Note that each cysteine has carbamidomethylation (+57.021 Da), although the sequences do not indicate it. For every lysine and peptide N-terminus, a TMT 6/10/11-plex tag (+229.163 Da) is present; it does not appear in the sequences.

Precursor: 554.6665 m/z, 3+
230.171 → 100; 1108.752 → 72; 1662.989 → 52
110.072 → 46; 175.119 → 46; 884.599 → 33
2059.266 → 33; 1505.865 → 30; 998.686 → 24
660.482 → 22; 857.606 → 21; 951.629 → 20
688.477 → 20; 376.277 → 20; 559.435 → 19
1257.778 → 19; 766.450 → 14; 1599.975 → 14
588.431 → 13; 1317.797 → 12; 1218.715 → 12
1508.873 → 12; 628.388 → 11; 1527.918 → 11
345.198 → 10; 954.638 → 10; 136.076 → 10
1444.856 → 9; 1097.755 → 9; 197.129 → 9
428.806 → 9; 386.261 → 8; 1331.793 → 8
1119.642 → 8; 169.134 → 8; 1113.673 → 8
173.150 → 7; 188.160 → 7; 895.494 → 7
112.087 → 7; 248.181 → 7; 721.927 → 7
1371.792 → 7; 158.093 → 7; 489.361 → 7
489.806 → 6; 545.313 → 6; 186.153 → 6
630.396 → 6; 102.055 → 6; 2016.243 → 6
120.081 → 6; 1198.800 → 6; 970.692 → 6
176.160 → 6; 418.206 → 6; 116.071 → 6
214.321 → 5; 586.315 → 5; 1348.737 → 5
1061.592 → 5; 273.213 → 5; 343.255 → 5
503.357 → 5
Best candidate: DVTLLKETER [90%]
Formula: C67[13C]8H130N16[15N]2O23; Precursor mass error: +0.7 ppm; Intensity explained: 24%; Bond coverage: 5 of 9; Taxon: Homo sapiens; Order not shown by the fragments: L4-E7, T8-E9
Peak labels: imm E 102.055; imm R-NH3 112.087; y1-NH3 158.093; y1 175.119; intact tag 230.171; b1 345.198; b3 545.313; y8 1218.715; b7 1257.778; y9 1317.797

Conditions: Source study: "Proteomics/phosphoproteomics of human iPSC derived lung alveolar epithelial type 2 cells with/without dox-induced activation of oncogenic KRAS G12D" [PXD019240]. Organism of origin: Homo sapiens. The sample: strain: iPSC line with NKX2-1 GFP and SFTPC tdTomato reporters; material: iPSC-derived alveolar epithelial type 2 cells; genotype: doxycycline-inducible KRAS G12D in AAVS1; extract: whole proteome; tmt mix: doxycycline vs vehicle. Protease: trypsin. Data were collected on Q Exactive HF-X. Where isotope peaks gave a fragment's charge, it was converted to its singly charged m/z.